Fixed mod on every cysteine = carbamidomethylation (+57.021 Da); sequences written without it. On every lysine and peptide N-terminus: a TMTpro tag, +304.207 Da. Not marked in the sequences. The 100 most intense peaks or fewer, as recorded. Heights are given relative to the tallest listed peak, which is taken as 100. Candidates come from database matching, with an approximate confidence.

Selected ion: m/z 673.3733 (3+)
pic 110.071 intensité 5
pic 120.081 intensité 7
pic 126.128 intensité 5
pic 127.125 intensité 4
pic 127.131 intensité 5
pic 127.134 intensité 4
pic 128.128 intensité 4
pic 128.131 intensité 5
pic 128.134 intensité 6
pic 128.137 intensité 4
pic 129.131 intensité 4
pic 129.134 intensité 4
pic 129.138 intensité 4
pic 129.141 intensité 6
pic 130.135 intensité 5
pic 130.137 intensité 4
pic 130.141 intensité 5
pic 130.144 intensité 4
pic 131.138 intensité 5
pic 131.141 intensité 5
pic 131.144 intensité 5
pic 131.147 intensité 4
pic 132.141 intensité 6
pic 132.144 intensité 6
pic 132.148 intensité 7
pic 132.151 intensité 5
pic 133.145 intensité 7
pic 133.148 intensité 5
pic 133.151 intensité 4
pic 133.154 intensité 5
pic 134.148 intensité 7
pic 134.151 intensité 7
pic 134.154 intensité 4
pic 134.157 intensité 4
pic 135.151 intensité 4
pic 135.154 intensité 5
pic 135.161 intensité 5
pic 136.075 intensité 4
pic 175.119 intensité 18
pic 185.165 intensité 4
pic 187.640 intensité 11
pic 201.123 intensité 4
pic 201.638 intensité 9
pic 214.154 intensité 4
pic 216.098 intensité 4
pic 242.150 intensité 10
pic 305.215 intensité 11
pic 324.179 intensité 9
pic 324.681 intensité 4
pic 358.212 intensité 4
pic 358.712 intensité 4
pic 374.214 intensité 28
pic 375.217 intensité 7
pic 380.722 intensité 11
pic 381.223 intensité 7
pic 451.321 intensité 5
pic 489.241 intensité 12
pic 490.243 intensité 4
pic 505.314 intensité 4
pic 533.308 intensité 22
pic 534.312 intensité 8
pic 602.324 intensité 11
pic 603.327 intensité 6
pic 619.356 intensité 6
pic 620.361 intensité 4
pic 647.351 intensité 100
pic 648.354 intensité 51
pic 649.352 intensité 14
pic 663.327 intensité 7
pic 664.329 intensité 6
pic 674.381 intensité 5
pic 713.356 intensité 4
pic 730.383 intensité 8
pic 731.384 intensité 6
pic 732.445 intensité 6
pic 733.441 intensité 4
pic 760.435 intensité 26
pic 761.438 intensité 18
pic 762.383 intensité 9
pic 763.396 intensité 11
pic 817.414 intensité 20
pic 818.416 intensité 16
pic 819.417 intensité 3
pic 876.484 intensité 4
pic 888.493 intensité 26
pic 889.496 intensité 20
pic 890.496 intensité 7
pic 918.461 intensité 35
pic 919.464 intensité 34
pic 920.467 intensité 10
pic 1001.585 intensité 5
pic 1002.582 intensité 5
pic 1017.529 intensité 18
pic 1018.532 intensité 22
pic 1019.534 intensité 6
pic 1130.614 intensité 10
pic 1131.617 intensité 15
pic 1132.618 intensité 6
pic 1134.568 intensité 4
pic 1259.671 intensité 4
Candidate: PMNIQLVTSQIDAQR
Assignment confidence: secure, 99%
Molecular formula: C80[13C]7H149N23[15N]2O27S
Calculated monoisotopic mass: 2017.0951 Da
Share of listed intensity explained: 83%
Backbone bonds with an ion: 12 of 14
Measured neutral mass: 2017.098 Da
Order not shown by the fragments: P1-M2, A13-Q14
Fragment ions:
y1+ +R 175.119
y3+ +AQ 374.214
y4+ +D 489.241
y5+ +I 602.324
y6+ +Q 730.383
y7+ +S 817.414
y8+ +T 918.461
y9+ +V 1017.529
y10+ +L 1130.614
b2+ +PM 533.308
b3+ +N 647.351
b4+ +I 760.435
b5+ +Q 888.493
b6+ +L 1001.585
y6-NH3+ 713.356
a2+ 505.314
a3+ 619.356
int. VT 201.123
int. IQ-CO 214.154
int. SQ 216.098
int. IQ 242.150
tag ion 305.215
reporter ion 126.128
reporter ion 127.125
reporter ion 127.131
reporter ion 127.134
reporter ion 128.128
reporter ion 128.131
reporter ion 128.134
reporter ion 128.137
reporter ion 129.131
reporter ion 129.134
reporter ion 129.138
reporter ion 129.141
reporter ion 130.135
reporter ion 130.137
reporter ion 130.141
reporter ion 130.144
reporter ion 131.138
reporter ion 131.141
reporter ion 131.144
reporter ion 131.147
reporter ion 132.141
reporter ion 132.144
reporter ion 132.148
reporter ion 132.151
reporter ion 133.145
reporter ion 133.148
reporter ion 133.151
reporter ion 133.154
reporter ion 134.148
reporter ion 134.151
reporter ion 134.154
reporter ion 134.157
reporter ion 135.151
reporter ion 135.154
reporter ion 135.161
y3+ isotope 375.217
y4+ isotope 490.243
b2+ isotope 534.312
y5+ isotope 603.327
a3+ isotope 620.361
b3+ isotope 648.354
b3+ 2nd isotope 649.352
y6+ isotope 731.384
b4+ isotope 761.438
y7+ isotope 818.416
y7+ 2nd isotope 819.417
b5+ isotope 889.496
b5+ 2nd isotope 890.496
y8+ isotope 919.464
y8+ 2nd isotope 920.467
b6+ isotope 1002.582
y9+ isotope 1018.532
y9+ 2nd isotope 1019.534

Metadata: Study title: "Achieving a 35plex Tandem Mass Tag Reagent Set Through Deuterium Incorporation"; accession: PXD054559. Sample species: Homo sapiens. Sample details: material: cells. The proteins were cleaved with trypsin. Fragmented using HCD.